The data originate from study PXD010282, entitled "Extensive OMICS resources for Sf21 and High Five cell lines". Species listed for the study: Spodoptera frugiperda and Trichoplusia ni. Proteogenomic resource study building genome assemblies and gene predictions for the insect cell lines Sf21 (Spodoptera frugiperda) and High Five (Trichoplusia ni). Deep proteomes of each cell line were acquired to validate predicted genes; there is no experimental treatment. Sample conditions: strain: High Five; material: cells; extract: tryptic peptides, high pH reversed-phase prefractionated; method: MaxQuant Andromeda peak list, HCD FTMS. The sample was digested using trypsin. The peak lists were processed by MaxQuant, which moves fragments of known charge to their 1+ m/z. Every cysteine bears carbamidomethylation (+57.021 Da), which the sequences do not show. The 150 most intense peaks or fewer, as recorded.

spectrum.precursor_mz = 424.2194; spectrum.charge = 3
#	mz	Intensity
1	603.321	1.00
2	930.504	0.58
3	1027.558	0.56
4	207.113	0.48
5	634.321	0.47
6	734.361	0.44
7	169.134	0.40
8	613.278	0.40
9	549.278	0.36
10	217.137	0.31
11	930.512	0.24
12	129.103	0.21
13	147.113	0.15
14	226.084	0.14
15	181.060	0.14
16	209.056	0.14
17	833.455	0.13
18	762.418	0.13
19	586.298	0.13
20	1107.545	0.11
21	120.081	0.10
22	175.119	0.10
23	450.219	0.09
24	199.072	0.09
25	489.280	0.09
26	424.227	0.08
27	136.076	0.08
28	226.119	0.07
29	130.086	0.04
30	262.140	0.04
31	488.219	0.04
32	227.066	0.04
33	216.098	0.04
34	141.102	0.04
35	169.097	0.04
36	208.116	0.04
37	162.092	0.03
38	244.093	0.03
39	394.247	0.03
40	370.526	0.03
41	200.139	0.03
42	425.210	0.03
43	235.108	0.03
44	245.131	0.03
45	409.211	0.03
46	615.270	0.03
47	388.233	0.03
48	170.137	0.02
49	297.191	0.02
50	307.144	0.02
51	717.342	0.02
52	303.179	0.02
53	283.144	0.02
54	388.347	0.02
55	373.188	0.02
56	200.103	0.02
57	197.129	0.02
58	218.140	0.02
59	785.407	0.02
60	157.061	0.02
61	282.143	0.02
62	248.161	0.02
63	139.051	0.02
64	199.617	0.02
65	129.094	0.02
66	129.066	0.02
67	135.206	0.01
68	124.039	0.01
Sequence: ENPPAKPQFDK (confidence 99%)
Modifications: none; Elemental formula: C57H87N15O18; Error: +0.8 ppm; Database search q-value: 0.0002; Residues the ladder does not order: E1-N2, P7-Q8
Marked peaks: 120.081 = imm(F), 129.103 = y1-H2O, 130.086 = y1-NH3, 147.113 = y1, 216.098 = a2, 226.084 = b2-H2O, 227.066 = b2-NH3, 244.093 = b2, 262.140 = y2, 297.191 = internal-PAK, 373.188 = internal-PQF, 394.247 = internal-PPAK, 409.211 = y3, 634.321 = y5, 762.418 = y6, 833.455 = y7, 930.504 = y8, 1027.558 = y9